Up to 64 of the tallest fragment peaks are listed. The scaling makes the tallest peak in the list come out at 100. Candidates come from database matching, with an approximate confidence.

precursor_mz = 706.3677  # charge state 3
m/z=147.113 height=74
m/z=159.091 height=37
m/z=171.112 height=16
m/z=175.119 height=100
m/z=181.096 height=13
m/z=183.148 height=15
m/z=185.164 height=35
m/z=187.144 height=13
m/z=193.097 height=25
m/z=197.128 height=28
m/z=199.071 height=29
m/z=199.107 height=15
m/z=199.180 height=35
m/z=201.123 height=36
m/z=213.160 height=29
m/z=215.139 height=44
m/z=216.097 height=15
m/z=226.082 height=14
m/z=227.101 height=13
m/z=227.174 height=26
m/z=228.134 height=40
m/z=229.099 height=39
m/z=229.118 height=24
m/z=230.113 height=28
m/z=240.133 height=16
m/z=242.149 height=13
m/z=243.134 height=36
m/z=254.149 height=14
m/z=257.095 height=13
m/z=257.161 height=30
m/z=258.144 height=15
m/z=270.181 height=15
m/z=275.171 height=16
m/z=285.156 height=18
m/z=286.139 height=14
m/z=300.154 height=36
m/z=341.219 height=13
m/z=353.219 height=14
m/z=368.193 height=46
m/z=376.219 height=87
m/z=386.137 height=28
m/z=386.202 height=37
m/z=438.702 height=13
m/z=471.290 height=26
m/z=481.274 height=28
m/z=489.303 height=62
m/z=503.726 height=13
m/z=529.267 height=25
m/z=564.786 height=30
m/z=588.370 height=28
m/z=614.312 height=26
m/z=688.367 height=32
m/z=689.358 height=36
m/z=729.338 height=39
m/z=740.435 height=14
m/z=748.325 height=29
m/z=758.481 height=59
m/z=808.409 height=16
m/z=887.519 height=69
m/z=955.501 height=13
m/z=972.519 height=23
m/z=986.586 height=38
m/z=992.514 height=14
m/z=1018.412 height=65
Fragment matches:
m/z 147.11: y1
m/z 275.17: y2
m/z 376.22: y3
m/z 489.30: y4
m/z 588.37: y5
m/z 758.48: y7
m/z 887.52: y8
m/z 986.59: y9
m/z 171.11: b1
m/z 228.13: b2
m/z 285.16: b3
m/z 386.20: b4
m/z 614.31: b6
m/z 729.34: b7
m/z 1018.41: b9
m/z 258.14: y2-NH3
m/z 471.29: y4-H2O
m/z 368.19: b4-H2O
m/z 481.27: b5-H2O
m/z 257.16: a3
m/z 185.16: LV-CO internal
m/z 187.14: TI-CO internal
m/z 197.13: TI-H2O internal
m/z 201.12: ID-CO internal
m/z 213.16: LV internal
m/z 215.14: TI internal
m/z 216.10: GGT internal
m/z 229.12: ID internal
m/z 230.11: TQ internal
m/z 243.13: EL internal
m/z 270.18: GLV internal
m/z 286.14: VEG internal
m/z 300.15: EGL internal
Leading candidate: (+57.02)-LGGTIDDC(+57.02)ELVEGLVLTQK (90%)
Modified residues: carbamidomethylation on the N-terminus and carbamidomethylation on C8 | Error: +4.3 ppm | Intensity explained: 62% | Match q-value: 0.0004 | Taxon: Homo sapiens | Measured neutral mass: 2116.081 Da | Order taken from the database: I5-D6, C8-E9, G13-L14

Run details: The biological source of the sample is Homo sapiens. The sample: strain: SW1710; material: cultured cells; genotype: HDAC5 overexpression (lentiviral); health: urothelial carcinoma; medium: DMEM GlutaMAX with 10% fetal calf serum. Digested with trypsin. Instrument used: Q Exactive. Fragmentation used: HCD.